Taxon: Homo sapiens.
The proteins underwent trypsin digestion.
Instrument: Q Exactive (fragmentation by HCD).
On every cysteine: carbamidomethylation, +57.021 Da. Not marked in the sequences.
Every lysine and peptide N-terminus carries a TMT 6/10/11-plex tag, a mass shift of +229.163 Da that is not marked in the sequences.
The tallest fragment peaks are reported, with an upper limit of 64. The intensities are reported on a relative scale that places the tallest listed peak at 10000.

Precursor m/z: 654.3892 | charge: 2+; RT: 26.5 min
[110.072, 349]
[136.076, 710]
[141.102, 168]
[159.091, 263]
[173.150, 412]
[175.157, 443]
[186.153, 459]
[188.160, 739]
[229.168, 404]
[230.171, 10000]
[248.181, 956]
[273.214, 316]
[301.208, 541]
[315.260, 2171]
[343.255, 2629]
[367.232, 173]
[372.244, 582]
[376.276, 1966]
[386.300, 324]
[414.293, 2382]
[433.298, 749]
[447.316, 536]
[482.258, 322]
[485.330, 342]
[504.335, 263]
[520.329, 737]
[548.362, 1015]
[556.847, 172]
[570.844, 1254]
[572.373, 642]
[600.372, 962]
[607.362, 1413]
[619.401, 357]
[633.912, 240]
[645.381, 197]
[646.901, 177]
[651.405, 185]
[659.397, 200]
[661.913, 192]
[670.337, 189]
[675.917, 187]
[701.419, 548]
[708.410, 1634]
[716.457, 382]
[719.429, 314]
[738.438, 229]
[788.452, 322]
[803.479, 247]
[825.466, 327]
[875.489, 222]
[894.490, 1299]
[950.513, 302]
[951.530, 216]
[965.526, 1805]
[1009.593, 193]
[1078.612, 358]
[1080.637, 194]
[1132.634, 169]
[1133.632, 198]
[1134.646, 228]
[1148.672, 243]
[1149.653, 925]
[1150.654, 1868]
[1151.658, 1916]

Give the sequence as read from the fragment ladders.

The precursor's neutral mass is 1306.764 Da, given m/z 654.3892 and charge 2+.

Reading the y ions from the C-terminus, with water plus a proton (19.018) as the start:
y1 376.276: +357.258 = K(+229.16)
y2 433.298: +57.022 = G
y3 520.329: +87.031 = S
y4 607.362: +87.033 = S
y5 708.410: +101.048 = T
y6 894.490: +186.080 = W
y7 965.526: +71.036 = A
MH+ - last y ion: 342.25 = L/I with the terminal +229.16

b ions read from the N-terminal end; the starting point is a proton (1.007):
b1 343.255: +342.248 = L/I with the terminal +229.16
b2 414.293: +71.038 = A
b3 600.372: +186.079 = W
b4 701.419: +101.047 = T
b5 788.452: +87.033 = S
b6 875.489: +87.037 = S
(MH+ - H2O) less the final b ion: 414.27 = a gap consistent with G + K(+229.16)

The matched peptide is IAWTSSGK, calculated mass 1306.765 Da. The steps do not tell L from I, so the letters chosen there are not shown by the ladders.

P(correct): 0.99
Peak identities: imm W = 159.091; intact tag = 230.171; a1 = 315.260; b1 = 343.255; y1 = 376.276; a2 = 386.300; b2 = 414.293; y2 = 433.298; y3 = 520.329; a3 = 572.373; b3 = 600.372; y4 = 607.362; precursor-18^2+ = 645.381; b4 = 701.419; y5 = 708.410; b5 = 788.452; b6 = 875.489; y6 = 894.490; y7 = 965.526